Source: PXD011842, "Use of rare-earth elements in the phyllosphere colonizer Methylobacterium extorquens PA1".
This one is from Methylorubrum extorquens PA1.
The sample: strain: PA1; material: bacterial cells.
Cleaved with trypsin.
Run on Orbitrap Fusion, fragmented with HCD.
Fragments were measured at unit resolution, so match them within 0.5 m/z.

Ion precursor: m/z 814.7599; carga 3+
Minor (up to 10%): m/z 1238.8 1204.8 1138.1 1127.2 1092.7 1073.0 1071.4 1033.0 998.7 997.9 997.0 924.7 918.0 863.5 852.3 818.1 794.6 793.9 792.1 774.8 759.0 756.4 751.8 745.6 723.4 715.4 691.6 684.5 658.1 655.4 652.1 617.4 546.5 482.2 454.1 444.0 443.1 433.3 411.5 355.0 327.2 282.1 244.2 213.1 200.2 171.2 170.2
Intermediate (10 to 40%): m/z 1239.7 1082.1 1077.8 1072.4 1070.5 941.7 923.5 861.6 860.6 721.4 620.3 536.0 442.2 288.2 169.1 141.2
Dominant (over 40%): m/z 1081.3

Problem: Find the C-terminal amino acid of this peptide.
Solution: Arginine, R.

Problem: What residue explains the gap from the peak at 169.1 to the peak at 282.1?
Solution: gap=113.0; residue=leucine or isoleucine (L/I); residue mass=113.1

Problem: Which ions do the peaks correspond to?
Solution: y22^2+ 1081.3, b2 169.1, y22^3+ 721.4, y9 1070.5, y17^2+ 860.6, y11^2+ 620.3, y2 288.2, y11 1238.8, y9 isotope 1071.4, y21^2+ 1033.0, b3 282.1, y20^2+ 997.0, b8 723.4, y12^2+ 655.4, y5 617.4, y18^2+ 918.0

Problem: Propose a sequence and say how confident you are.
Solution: APLPAGTDPGKGAAPAPDLQEAELR (almost certain)

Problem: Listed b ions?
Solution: b2, b3 and b8.

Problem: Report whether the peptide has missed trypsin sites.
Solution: 1 (after K11).

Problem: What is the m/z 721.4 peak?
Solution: It is y22^3+ at m/z 721.4: the last 22 residues (PAGTDPGKGAAPAPDLQEAELR), charge 3+.

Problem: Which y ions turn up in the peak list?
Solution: y2, y5, y9, y11, y12, y17, y18, y20, y21 and y22.